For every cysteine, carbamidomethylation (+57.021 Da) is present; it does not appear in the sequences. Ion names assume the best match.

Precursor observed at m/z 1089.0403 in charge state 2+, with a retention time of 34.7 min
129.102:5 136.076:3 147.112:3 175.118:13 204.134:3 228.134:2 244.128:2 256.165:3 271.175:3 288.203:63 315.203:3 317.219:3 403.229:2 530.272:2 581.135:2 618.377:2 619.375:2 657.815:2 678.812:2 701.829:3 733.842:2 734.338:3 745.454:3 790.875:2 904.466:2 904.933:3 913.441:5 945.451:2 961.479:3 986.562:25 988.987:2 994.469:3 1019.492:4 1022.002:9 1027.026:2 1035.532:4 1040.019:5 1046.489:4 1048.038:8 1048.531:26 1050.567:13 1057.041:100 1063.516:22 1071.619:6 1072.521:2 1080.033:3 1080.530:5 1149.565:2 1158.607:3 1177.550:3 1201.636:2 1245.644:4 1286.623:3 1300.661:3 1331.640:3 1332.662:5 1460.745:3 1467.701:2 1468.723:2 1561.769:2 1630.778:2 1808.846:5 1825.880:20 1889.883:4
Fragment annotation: y1 +R (175.12); y2 +L (288.20); y3 +D (403.23); y15 (1630.78); b11 (1063.52); b12 +N (1177.55); b13^2 +H (657.82); b18 (1889.88); b18^2 (945.45); y2-NH3 (271.18); y9-CH4SO (1050.57); b5-NH3 (530.27); b11-NH3 (1046.49); b18-CH4SO (1825.88); a12 (1149.57); p-CH4SO^2 (1057.04); p-H2O^2 (1080.03); p-NH3^2 (1080.53); Imm-Y (136.08)
Best hit: RGYGIVSGGTDNHSM[+15.9949]LLDLR
Estimated confidence: 90%
Next best: none
Modifications: oxidation on M15; Formula: C91H149N29O31S; Theoretical neutral mass: 2176.0695 Da; Error: -1.6 ppm; Matched intensity: 58%; Species: Prevotella intermedia; Precursor neutral mass: 2176.066 Da; Residues the ladder does not order: R1-I5, V6-D11, S14-L17
Probably co-isolated: VSGVQM[+15.9949]TQSSGDPGSSSGILIR [z=2] - b3 (244.13); y7 (745.45); y10 (986.56); y12 (1158.61); y13 (1245.64)

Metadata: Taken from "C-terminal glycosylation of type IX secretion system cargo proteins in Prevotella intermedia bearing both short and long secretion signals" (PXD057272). The specimen is from Prevotella intermedia ATCC 25611 = DSM 20706. Sample conditions: strain: ATCC 25611; medium: brain-heart infusion and tryptic soy broth with hemin, vitamin K and cysteine; time: 24 h growth. Protein cleavage by trypsin. Mass spectrometer used: Orbitrap Fusion Lumos.